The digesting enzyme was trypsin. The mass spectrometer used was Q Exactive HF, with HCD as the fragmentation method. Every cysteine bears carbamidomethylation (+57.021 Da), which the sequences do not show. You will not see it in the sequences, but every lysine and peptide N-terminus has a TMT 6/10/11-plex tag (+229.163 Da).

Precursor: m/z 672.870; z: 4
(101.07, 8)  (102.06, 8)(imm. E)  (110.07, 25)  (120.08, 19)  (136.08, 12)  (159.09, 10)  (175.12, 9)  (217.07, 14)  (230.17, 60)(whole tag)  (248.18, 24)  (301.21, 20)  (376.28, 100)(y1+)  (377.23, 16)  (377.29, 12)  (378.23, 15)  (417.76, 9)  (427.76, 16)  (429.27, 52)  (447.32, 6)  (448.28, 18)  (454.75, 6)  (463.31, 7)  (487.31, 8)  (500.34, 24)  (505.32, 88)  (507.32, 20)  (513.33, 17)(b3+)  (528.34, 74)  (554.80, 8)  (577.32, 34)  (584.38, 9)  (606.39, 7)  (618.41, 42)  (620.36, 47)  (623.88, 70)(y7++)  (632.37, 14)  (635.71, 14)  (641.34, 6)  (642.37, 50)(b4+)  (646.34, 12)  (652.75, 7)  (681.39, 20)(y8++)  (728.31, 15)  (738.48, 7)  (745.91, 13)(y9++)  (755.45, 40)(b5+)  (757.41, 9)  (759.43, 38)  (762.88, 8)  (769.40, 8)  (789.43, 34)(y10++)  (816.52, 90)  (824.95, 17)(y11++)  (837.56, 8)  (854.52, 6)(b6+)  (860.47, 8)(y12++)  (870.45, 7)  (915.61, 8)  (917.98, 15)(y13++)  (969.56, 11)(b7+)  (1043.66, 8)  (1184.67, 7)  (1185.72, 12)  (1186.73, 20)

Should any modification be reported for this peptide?
No modifications to list.

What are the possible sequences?
1. SPVELVDAASEDPTEEGKK: 0.99
Probable co-eluting peptide: AQVPLVMK (2+), giving b2+ 429.27, y2+ 507.32, b3+ 528.34, b5+ 738.48, y5+ 816.52, y7+ 1043.66